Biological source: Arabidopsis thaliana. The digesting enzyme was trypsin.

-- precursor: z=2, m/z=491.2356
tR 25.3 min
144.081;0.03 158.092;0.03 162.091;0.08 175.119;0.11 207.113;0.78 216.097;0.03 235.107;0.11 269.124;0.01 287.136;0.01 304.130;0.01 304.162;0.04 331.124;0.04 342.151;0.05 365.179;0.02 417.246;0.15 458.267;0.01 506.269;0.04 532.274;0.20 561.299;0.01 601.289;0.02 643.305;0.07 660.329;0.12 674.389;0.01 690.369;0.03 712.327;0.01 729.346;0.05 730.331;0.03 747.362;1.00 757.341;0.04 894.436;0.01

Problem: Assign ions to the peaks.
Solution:
175.119: y1 +R
304.162: y2 +E
417.246: y3 +L
532.274: y4 +D
660.329: y5 +Q
747.362: y6 +S
894.436: y7 +F
235.107: b2 +SF
158.092: y1-NH3
287.136: y2-NH3
643.305: y5-NH3
729.346: y6-H2O
730.331: y6-NH3
365.179: y6-H2O++
304.130: b3-H2O
207.113: a2
216.097: SQ internal
331.124: SQD internal

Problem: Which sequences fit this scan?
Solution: SFSQDLER (confidence 0.99)

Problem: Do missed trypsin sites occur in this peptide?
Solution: No missed cleavages.